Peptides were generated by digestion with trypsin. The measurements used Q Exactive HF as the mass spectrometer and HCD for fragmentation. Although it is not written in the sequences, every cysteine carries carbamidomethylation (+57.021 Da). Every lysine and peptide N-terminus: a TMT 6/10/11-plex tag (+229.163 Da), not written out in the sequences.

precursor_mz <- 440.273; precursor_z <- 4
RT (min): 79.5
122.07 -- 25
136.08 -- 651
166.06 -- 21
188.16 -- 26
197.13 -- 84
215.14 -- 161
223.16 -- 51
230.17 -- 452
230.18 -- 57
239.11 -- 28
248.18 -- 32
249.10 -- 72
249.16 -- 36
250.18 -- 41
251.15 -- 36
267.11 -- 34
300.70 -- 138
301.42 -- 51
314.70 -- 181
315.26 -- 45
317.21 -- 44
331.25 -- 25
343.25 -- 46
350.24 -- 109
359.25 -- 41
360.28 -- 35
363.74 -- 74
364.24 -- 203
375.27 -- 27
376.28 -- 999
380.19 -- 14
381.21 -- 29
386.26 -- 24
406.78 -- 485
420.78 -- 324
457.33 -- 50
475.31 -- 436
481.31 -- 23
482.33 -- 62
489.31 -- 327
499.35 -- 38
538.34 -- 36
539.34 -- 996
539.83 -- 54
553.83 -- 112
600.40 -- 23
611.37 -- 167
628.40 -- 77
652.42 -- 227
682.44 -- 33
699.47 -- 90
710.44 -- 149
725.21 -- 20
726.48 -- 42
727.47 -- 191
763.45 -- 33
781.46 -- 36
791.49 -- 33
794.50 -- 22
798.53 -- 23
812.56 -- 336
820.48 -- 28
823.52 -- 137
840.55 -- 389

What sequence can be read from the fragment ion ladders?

Precursor m/z 440.273, charge 4+, neutral mass 1757.063 Da.

Beginning at water plus a proton (19.018), read the y ions from the C-terminus:
y1 376.28: +357.26 = K(+229.16)
y2 539.34: +163.06 = Y
y3 652.42: +113.08 = L/I
y4 781.46: +129.04 = E
Going from the last y ion to the whole peptide (MH+): 976.61 = residues not identified by this step

Start at 1.007 (a proton) and follow the b series from the N-terminus:
b1 343.25: +342.24 = L/I with the terminal +229.16
b2 499.35: +156.10 = R
b3 628.40: +129.05 = E
b4 727.47: +99.07 = V
b5 840.55: +113.08 = L/I

From b 840.55, y 781.46 and the neutral mass: 137.07 = H

The matching sequence is LREVLHELYK, which has a calculated mass of 1757.061 Da. Telling L from I takes more than these masses.

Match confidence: 0.99
Identified fragments: y1 = 376.28 | y2 = 539.34 | y3 = 652.42 | y4 = 781.46 | b1 = 343.25 | b2 = 499.35 | b2^2+ = 250.18 | b3 = 628.40 | b3^2+ = 314.70 | b4 = 727.47 | b4^2+ = 364.24 | b5 = 840.55 | b5^2+ = 420.78 | b6^2+ = 489.31 | b7^2+ = 553.83 | y1-NH3 = 359.25 | y4-H2O = 763.45 | b2-NH3 = 482.33 | b3-NH3 = 611.37 | b4-NH3 = 710.44 | b5-NH3 = 823.52 | a1 = 315.26 | a3 = 600.40 | a4 = 699.47 | a5 = 812.56 | internal-LH-CO = 223.16 | internal-HE-CO = 239.11 | internal-HE-H2O = 249.10 | internal-LH = 251.15 | internal-HE = 267.11 | internal-LHE = 380.19 | immonium Y = 136.08 | cleaved tag = 230.17